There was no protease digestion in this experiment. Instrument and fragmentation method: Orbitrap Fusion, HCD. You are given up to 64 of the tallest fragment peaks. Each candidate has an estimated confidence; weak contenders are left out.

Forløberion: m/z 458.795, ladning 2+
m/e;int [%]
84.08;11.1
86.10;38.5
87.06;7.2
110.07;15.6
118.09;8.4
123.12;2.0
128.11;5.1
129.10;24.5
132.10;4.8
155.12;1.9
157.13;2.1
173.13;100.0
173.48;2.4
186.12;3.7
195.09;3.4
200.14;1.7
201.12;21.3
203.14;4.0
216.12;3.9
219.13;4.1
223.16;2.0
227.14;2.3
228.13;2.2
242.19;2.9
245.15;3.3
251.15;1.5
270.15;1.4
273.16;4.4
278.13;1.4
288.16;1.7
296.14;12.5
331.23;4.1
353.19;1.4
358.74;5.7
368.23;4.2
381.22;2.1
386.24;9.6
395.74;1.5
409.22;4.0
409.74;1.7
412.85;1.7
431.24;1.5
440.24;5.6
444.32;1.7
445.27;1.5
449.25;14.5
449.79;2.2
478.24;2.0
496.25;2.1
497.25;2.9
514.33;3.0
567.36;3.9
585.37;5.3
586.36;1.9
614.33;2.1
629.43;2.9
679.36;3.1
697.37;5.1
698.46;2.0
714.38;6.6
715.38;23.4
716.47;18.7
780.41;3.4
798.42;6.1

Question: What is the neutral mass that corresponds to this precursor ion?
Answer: From (m/z − 1.00728) × 2 we get 915.575 Da.

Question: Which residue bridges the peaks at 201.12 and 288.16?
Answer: The match is serine (S): gap 87.04, residue mass 87.03.

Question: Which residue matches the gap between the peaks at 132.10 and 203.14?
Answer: The gap amounts to 71.04; the matching residue is alanine (A) at residue mass 71.04.

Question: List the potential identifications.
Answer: SLSGKLKAL
Certainty: 0.99

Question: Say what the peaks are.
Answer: a2 at 173.13; imm L/I at 86.10; b2 at 201.12; y7 at 716.47; imm K-NH3 at 84.08; internal-LSGK at 386.24; y7++ at 358.74; y1 at 132.10; internal-SGK at 273.16; y3 at 331.23; y2 at 203.14; internal-GK at 186.12; internal-KL at 242.19; y6 at 629.43; precursor-H2O++ at 449.79; b5-H2O++ at 228.13; y7-H2O at 698.46; b6 at 586.36; internal-KA at 200.14; y4 at 444.32; b3 at 288.16; b3-H2O at 270.15

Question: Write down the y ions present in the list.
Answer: y1, y2, y3, y4, y6 and y7.

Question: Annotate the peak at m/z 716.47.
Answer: The peak at m/z 716.47 is assigned to y7, which represents the last 7 residues (SGKLKAL), charge 1+.

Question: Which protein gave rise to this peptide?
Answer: Protein C10 (C12orf57, Q99622), residues 97 to 105.